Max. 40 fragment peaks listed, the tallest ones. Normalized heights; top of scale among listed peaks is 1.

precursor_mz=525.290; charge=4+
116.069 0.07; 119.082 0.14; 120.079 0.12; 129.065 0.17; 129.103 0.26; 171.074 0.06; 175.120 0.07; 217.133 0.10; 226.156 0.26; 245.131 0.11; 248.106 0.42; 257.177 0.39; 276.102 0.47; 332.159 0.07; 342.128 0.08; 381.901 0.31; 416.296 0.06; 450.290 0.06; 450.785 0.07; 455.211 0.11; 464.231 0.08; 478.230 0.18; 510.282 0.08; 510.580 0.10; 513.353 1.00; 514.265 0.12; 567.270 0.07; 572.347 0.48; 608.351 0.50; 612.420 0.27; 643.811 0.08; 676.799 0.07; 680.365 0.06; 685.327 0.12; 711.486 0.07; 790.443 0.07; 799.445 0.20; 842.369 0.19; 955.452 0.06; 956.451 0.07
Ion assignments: imm. F = 120.079; y1 = 175.120; int. PK = 226.156; a2 = 248.106; y4++ = 257.177; b2 = 276.102; int. PFS = 332.159; int. PDE = 342.128; y10+++ = 381.901; y3 = 416.296; y8++ = 450.290; int. PDEL = 455.211; b8++ = 478.230; y4 = 513.353; y10++ = 572.347; y16+++ = 608.351; y5 = 612.420; b11++ = 643.811; int. PKPDEL = 680.365; b12-H2O++ = 685.327; y6 = 711.486; y14-H2O++ = 790.443; y14++ = 799.445; b7 = 842.369; b8 = 955.452; b8 13C = 956.451
ID: TC[+71.0371]PKPDELPFSTVVPLKR (75%)
Neutral mass: 2097.131 Da

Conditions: enzyme=trypsin. Fragmentation used: HCD.